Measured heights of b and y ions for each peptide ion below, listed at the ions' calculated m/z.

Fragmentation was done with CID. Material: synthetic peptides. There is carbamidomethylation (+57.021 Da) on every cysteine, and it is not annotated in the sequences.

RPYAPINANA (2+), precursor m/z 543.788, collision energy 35
499.264 <100> b9++
442.243 <49> b8++
883.478 <43> b8
488.262 <40> b4
599.315 <26> y6
698.398 <25> b6
812.441 <18> b7
204.098 <14> y2
406.724 <11> b7++
254.161 <9> b2
275.135 <6> y3
389.178 <6> y4
417.224 <6> b3
833.415 <5> y8
670.352 <4> y7
349.703 <2> b6++
502.262 <2> y5
293.161 <1> b5++
585.314 <1> b5

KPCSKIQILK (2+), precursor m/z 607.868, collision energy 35
543.821 <100> y9++
534.815 <57> b9++
1086.634 <22> y9
478.273 <19> b8++
1068.623 <19> b9
989.581 <18> y8
955.539 <17> b8
829.551 <13> y7
495.294 <11> y8++
260.197 <10> y2
601.313 <10> b5
714.397 <8> b6
842.455 <8> b7
226.155 <7> b2
501.340 <6> y4
373.281 <5> y3
421.731 <4> b7++
473.218 <4> b4
614.424 <4> y5
742.519 <4> y6
386.186 <2> b3
415.279 <1> y7++

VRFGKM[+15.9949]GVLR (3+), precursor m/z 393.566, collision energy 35
444.293 <100> y4
588.362 <76> b5
288.203 <29> y2
296.168 <24> y5++
294.684 <18> b5++
368.202 <18> b6++
387.271 <18> y3
460.267 <18> b4
591.328 <18> y5
175.119 <12> y1
256.177 <12> b2
462.260 <12> y8++
360.215 <6> y6++
446.247 <6> b8++

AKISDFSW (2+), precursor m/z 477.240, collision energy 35
749.383 <100> b7
754.341 <64> y6
205.097 <55> y1
292.129 <53> y2
662.351 <48> b6
400.255 <44> b4
515.282 <37> b5
200.139 <31> b2
554.225 <29> y4
439.198 <27> y3
641.257 <17> y5
313.223 <14> b3
375.195 <1> b7++
882.436 <1> y7